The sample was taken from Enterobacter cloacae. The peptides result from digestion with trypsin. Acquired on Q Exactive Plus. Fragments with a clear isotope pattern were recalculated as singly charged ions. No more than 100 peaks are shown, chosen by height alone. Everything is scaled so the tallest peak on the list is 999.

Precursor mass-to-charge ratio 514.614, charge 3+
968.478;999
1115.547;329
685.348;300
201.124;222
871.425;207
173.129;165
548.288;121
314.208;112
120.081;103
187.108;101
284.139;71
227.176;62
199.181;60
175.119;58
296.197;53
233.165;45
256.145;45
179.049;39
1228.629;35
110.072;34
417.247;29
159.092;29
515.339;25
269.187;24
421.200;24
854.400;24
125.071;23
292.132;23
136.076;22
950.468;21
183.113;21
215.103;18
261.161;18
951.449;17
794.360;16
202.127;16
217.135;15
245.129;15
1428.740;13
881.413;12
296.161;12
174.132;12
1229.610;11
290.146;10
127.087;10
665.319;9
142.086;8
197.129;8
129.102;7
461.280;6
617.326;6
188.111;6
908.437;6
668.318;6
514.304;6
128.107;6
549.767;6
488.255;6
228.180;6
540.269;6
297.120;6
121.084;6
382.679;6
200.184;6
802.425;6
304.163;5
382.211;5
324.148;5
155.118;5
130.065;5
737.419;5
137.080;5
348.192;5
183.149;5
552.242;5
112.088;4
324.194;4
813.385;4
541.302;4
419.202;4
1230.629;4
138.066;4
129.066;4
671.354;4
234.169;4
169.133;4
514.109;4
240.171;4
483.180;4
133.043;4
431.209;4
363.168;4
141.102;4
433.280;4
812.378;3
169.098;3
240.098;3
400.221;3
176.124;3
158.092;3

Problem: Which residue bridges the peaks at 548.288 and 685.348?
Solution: Here the gap is 137.060, a match for histidine (H) with its residue mass of 137.059.

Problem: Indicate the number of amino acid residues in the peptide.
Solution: Peptide length = 12 residues.

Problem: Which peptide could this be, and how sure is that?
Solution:
  ISLLFPWHMLER [0.99]

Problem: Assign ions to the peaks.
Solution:
175.119 y1
304.163 y2
417.247 y3
548.288 y4
685.348 y5
871.425 y6
968.478 y7
1115.547 y8
1228.629 y9
1428.740 y11
201.124 b2
314.208 b3
158.092 y1-NH3
400.221 y3-NH3
668.318 y5-NH3
854.400 y6-NH3
950.468 y7-H2O
951.449 y7-NH3
549.767 y8-NH3++
183.113 b2-H2O
296.197 b3-H2O
173.129 a2
199.181 internal LL-CO
217.135 internal FP-CO
227.176 internal LL
233.165 internal LF-CO
245.129 internal FP
256.145 internal PW-CO
261.161 internal LF
284.139 internal PW
324.148 internal WH
421.200 internal PWH
431.209 internal FPW
461.280 internal SLLF
552.242 internal PWHM
110.072 immonium H
112.088 immonium R-NH3
120.081 immonium F
159.092 immonium W
121.084 immonium F M+1
174.132 a2 M+1
176.124 y1 M+1
200.184 internal LL-CO M+1
202.127 b2 M+1
228.180 internal LL M+1
234.169 internal LF-CO M+1

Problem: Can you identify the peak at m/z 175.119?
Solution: mz=175.119; ion=y1; description=the last residue (R), charge 1+

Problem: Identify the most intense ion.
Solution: Peak m/z 968.478 -> y7: the last 7 residues (PWHMLER), charge 1+.

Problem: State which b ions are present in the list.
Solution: b2 and b3.